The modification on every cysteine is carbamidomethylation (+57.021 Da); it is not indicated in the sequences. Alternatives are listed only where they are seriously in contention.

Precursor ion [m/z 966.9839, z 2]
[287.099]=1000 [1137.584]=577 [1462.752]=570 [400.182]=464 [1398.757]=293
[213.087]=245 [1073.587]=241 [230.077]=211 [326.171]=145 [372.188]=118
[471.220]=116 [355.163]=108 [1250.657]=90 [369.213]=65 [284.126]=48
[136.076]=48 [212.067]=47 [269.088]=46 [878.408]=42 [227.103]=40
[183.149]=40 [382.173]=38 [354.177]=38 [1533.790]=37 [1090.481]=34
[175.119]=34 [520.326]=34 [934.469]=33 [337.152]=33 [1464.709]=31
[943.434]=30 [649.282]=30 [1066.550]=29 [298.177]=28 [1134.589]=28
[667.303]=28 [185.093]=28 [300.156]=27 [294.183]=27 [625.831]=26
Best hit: [Formyl]-SNGLAPDLPEDLYM[Oxidation]LIK - very low, 35%
Precursor neutral mass: 1931.953 Da
Identified fragments:
[287.099]=1000[b3] [1137.584]=577[y9] [1462.752]=570[y12] [400.182]=464[b4] [1398.757]=293[y12-CH4SO]
[213.087]=245[internal PD] [1073.587]=241[y9-CH4SO] [230.077]=211[b2] [326.171]=145[internal PDL] [372.188]=118[a4]
[471.220]=116[b5] [355.163]=108[?] [1250.657]=90[y10] [369.213]=65[?] [284.126]=48[internal APD]
[136.076]=48[immonium Y] [212.067]=47[b2-H2O] [269.088]=46[b3-H2O] [878.408]=42[?] [227.103]=40[internal PE]
[183.149]=40[?] [382.173]=38[b4-H2O] [354.177]=38[?] [1533.790]=37[y13] [1090.481]=34[?]
[175.119]=34[?] [520.326]=34[?] [934.469]=33[?] [337.152]=33[?] [1464.709]=31[?]
[943.434]=30[?] [649.282]=30[?] [1066.550]=29[?] [298.177]=28[?] [1134.589]=28[?]
[667.303]=28[?] [185.093]=28[internal PD-CO] [300.156]=27[?] [294.183]=27[?] [625.831]=26[y10^2+]

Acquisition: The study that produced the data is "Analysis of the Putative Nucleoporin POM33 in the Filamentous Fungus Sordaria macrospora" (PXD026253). The sample was taken from Sordaria macrospora. The study asks which proteins interact with the putative nucleoporin POM33 in Sordaria macrospora, and whether it anchors the STRIPAK complex. TagRFP-T pulldowns from a POM33-TagRFP-T complemented deletion strain were compared with a free TagRFP-T control strain, with three biological replicates in two independent experiments, followed by label-free quantification. Recorded for this sample: material: mycelium; medium: biomalt maize medium (BMM), liquid; time: 3 days growth; extract: anti-TagRFP-T pulldown, in-gel tryptic digest. Peptides were generated by digestion with trypsin. Instrument used: Q Exactive HF. Fragment peaks have been charge-reduced to 1+ wherever their charge could be determined.